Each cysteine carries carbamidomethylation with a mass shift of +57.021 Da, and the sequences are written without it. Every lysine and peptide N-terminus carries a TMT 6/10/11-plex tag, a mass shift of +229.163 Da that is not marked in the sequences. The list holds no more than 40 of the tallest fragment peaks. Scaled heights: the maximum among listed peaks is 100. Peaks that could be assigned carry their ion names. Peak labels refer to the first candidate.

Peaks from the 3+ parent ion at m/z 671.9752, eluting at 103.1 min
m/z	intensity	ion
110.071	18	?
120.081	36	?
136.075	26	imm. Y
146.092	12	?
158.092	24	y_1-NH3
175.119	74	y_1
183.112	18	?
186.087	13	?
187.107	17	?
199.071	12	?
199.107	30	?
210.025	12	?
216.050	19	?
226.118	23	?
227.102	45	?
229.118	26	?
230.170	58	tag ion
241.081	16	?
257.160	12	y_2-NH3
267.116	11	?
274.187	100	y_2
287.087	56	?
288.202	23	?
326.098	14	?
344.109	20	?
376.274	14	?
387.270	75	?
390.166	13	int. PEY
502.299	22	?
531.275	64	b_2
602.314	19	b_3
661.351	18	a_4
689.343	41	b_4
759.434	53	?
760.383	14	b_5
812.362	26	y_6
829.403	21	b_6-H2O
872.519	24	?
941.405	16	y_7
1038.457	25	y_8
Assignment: WDASASEPEYMEDVR
Conf.: very high, 99%
Chemical formula: C84[13C]4H129N20[15N]O31S
Calculated mass: 2012.8989 Da
Precursor mass error: +2.4 ppm
Explained intensity: 47%
Backbone bonds with an ion: 9 of 14
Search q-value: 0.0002
From protein: Mitofusin-1 (MFN1, Q8IWA4)
Position in protein: 239-253
Taxon: Homo sapiens
Observed mass: 2012.904 Da
Residues whose order the peaks leave open: W1-D2, S6-E7, Y10-D13

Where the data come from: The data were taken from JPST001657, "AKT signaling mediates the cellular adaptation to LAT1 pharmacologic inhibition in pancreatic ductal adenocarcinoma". Species: Homo sapiens. Sample conditions: strain: MIA PaCa-2; material: cells. Digested with trypsin. Spectra were acquired on Q Exactive.